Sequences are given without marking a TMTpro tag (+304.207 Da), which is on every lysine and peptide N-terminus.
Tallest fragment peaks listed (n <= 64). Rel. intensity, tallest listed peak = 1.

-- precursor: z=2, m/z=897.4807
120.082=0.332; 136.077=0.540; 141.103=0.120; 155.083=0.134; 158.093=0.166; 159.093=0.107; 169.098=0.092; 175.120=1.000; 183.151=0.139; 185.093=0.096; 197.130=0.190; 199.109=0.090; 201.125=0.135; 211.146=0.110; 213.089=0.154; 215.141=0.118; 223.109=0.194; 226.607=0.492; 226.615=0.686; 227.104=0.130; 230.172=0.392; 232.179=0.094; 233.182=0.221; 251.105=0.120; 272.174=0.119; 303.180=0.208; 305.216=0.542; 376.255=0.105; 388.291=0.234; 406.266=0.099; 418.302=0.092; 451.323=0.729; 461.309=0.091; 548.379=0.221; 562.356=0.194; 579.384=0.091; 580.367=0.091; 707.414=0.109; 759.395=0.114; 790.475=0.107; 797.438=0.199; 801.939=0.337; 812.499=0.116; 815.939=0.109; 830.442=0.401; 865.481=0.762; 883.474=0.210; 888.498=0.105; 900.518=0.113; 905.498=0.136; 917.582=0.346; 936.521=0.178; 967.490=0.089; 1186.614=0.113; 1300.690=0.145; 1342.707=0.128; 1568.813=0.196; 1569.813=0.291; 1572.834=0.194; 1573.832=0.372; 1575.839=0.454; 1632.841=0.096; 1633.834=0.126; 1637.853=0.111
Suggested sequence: M(+15.99)GVIQDVLGEEQR
Posterior probability: 90%
Mods: oxidation on M1 | Molecular formula: C69[13C]7H129N19[15N]2O26S | Mass error: +8.6 ppm | Matched intensity: 24% | Bonds covered: 5 of 12 | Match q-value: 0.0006 | Protein's organism: Mus musculus | Measured neutral mass: 1792.947 Da
Assignments: 175.120 -> y1; 865.481 -> p-CH4SO++; 305.216 -> cleaved tag; 830.442 -> y7; 303.180 -> y2; 158.093 -> y1-NH3; 1342.707 -> y12; 900.518 -> b6-CH4SO; 1186.614 -> y10

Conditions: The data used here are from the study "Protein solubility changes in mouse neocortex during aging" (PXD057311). The sample was taken from Mus musculus. Experimental condition: run type: fraction series; material: neocortex; fraction: basic pH fraction 54. Proteins were subjected to digestion with trypsin. The fragmentation method was HCD, and the measurements were made on Orbitrap Exploris 480.